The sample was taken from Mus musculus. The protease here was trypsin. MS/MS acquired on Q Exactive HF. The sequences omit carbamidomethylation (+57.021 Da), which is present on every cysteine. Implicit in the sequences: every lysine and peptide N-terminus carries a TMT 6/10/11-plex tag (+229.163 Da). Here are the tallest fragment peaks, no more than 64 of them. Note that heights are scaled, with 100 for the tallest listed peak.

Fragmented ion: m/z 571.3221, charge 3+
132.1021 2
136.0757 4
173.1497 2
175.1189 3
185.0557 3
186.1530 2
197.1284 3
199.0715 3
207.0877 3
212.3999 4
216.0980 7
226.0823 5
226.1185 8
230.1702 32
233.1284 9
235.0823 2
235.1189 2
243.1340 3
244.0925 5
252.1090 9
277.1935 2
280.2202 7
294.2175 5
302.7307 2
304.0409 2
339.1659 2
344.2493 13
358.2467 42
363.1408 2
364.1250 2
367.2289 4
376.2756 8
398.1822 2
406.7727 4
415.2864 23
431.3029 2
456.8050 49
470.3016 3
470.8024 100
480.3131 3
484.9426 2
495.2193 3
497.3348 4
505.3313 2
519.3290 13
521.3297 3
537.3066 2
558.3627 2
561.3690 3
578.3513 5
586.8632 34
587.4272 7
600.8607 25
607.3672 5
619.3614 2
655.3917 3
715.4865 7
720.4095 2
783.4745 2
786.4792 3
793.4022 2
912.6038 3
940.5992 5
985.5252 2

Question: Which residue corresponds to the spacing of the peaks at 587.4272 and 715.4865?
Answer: The gap comes to 128.0593. The residue that fits is glutamine (Q), residue mass 128.0586.

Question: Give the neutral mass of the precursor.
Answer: 1710.944 Da [(m/z − 1.00728) × 3].

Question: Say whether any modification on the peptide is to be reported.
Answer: No modifications to list.

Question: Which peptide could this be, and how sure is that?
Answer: KQPQPYHNEL
Confidence: high, 99%

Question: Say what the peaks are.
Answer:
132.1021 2 y1
136.0757 4 Y immonium
173.1497 2 ?
175.1189 3 ?
185.0557 3 ?
186.1530 2 ?
197.1284 3 ?
199.0715 3 ?
207.0877 3 ?
212.3999 4 ?
216.0980 7 NE-CO internal
226.0823 5 NE-H2O internal
226.1185 8 QP internal
230.1702 32 tag ion
233.1284 9 ?
235.0823 2 ?
235.1189 2 ?
243.1340 3 y2-H2O
244.0925 5 NE internal
252.1090 9 HN internal
277.1935 2 ?
280.2202 7 ?
294.2175 5 b1^2+
302.7307 2 ?
304.0409 2 ?
339.1659 2 ?
344.2493 13 ?
358.2467 42 b2^2+
363.1408 2 ?
364.1250 2 ?
367.2289 4 ?
376.2756 8 ?
398.1822 2 PYH internal
406.7727 4 b3^2+
415.2864 23 ?
431.3029 2 ?
456.8050 49 ?
470.3016 3 ?
470.8024 100 b4^2+
480.3131 3 ?
484.9426 2 ?
495.2193 3 y4-NH3
497.3348 4 ?
505.3313 2 ?
519.3290 13 b5^2+
521.3297 3 ?
537.3066 2 ?
558.3627 2 ?
561.3690 3 ?
578.3513 5 ?
586.8632 34 ?
587.4272 7 b1
600.8607 25 b6^2+
607.3672 5 ?
619.3614 2 ?
655.3917 3 ?
715.4865 7 b2
720.4095 2 ?
783.4745 2 ?
786.4792 3 ?
793.4022 2 ?
912.6038 3 a4
940.5992 5 b4
985.5252 2 ?

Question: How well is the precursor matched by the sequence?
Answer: The error is -0.8 ppm relative to the theoretical m/z of 571.3226.

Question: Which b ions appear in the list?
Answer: b1, b2, b3, b4, b5 and b6.

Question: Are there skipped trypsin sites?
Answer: After K1; 1 in total.